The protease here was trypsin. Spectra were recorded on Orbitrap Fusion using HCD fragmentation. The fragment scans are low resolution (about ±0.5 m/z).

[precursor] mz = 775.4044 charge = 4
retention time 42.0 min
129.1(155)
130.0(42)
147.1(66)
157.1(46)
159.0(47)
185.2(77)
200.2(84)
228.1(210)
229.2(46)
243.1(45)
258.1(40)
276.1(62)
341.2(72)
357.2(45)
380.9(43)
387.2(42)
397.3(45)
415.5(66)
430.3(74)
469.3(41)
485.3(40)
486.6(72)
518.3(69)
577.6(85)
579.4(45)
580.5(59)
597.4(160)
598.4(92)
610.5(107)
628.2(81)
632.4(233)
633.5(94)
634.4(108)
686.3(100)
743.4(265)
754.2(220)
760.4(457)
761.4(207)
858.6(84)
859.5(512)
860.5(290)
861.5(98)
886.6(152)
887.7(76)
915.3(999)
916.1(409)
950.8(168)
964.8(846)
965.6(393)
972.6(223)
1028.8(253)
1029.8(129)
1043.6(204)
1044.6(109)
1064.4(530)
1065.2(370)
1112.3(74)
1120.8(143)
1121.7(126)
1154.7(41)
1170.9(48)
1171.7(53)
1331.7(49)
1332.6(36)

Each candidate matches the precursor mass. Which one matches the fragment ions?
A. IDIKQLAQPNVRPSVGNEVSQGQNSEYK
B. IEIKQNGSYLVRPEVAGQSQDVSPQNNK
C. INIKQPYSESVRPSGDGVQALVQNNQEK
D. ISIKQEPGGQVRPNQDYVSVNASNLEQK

Best fit: C
Tally of matched b and y ions: 11 for A, 5 for B, 27 for C and 3 for D.

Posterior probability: 99%
Fragment annotation: 129.1: y1-H2O, 147.1: y1, 200.2: a2, 228.1: b2, 276.1: y2, 341.2: b3, 380.9: y6^2+, 387.2: y3-NH3, 430.3: y7^2+, 469.3: b4, 518.3: y4, 579.4: b5-H2O, 580.5: b5-NH3, 597.4: b5, 610.5: b17^3+, 632.4: y5, 633.5: y5 iso1, 686.3: b19^3+, 743.4: y6-NH3, 760.4: y6, 761.4: y6 iso1, 859.5: y7, 860.5: y7 iso1, 886.6: b16^2+, 915.3: b17^2+, 964.8: b18^2+, 972.6: y8, 1028.8: b19^2+, 1043.6: y9, 1044.6: y9 iso1, 1064.4: b20^2+, 1120.8: b21^2+, 1154.7: y10-NH3, 1171.7: y10